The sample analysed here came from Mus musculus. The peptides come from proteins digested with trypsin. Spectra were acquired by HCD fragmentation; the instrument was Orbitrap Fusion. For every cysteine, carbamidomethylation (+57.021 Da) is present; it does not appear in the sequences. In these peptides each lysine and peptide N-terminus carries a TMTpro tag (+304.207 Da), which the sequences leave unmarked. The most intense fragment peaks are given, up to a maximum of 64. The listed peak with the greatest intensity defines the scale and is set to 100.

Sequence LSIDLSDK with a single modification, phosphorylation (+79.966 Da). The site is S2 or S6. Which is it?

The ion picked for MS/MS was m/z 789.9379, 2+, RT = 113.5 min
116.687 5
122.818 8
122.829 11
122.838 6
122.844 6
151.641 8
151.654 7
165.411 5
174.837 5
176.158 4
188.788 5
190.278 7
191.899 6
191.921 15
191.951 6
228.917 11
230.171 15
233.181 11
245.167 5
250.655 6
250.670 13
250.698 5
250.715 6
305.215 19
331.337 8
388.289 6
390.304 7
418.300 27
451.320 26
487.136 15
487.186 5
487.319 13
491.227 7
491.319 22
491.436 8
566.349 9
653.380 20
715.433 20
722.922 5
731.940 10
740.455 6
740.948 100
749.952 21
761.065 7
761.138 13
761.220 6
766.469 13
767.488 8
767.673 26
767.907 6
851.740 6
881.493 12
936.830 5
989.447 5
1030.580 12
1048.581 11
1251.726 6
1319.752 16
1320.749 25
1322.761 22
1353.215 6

Take y3 at 653.380, y4 at 766.469 and y5 at 881.493: this evidence fits S2 and not S6. Answer: S2 (LS[Phospho]IDLSDK).

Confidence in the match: 99%
Peak assignments: 740.95 -> parent-H3PO4^2 | 418.30 -> b1 | 451.32 -> y1 | 715.43 -> b4-H3PO4 | 653.38 -> y3 | 305.22 -> cleaved tag | 766.47 -> y4 | 487.32 -> b2-H3PO4 | 1030.58 -> b7-H3PO4 | 881.49 -> y5 | 566.35 -> y2 | 390.30 -> a1